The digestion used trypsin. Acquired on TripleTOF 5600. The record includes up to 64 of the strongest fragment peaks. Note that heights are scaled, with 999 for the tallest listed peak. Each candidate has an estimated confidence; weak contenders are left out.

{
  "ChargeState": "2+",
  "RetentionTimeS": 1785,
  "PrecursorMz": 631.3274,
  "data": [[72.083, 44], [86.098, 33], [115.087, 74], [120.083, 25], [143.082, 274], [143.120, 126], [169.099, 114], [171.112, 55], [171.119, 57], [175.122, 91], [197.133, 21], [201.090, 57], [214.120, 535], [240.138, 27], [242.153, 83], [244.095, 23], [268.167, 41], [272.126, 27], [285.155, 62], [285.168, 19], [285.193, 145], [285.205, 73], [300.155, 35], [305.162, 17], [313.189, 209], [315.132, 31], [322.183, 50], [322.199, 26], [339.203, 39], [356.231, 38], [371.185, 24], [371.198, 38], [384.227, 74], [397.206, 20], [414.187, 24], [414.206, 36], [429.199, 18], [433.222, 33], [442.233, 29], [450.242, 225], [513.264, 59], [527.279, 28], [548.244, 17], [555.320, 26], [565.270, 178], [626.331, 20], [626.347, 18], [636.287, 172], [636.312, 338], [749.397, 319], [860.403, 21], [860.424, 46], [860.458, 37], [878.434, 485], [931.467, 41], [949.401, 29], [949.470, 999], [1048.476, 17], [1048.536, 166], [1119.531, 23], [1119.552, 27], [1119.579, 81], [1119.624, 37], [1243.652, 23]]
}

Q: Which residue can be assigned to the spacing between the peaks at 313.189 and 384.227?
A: The peaks are 71.038 apart, matching alanine (A) with residue mass 71.037.

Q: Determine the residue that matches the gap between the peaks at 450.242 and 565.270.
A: Difference 115.028, in line with aspartate (D) (residue mass 115.027).

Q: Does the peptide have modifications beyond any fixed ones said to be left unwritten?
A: None to report.

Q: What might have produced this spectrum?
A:
- AAAVAELADQFR (prob. 0.99)

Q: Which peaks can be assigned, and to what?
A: immonium V at 72.08, immonium L/I at 86.10, a2 at 115.09, immonium F at 120.08, b2 at 143.08, internal-AV at 171.11, y1 at 175.12, b3 at 214.12, a4 at 285.19, internal-VAE at 300.16, y2-NH3 at 305.16, b4 at 313.19, internal-ADQ at 315.13, y2 at 322.18, a5 at 356.23, b5 at 384.23, internal-ELAD at 429.20, y3-NH3 at 433.22, y3 at 450.24, b6 at 513.26, y4-NH3 at 548.24, y4 at 565.27, b7 at 626.35, y5 at 636.31, y6 at 749.40, y7-H2O at 860.42, y7 at 878.43, y8-H2O at 931.47, y8 at 949.47, y9 at 1048.54, y10 at 1119.58

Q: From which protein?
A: Large ribosomal subunit protein uL10 (rplJ, A0ABM9GR74), residues 7 to 18.

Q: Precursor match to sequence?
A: Calculated m/z 631.3304 implies an error of -4.8 ppm.

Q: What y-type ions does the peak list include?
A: y1, y2, y3, y4, y5, y6, y7, y8, y9 and y10.

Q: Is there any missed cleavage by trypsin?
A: Zero.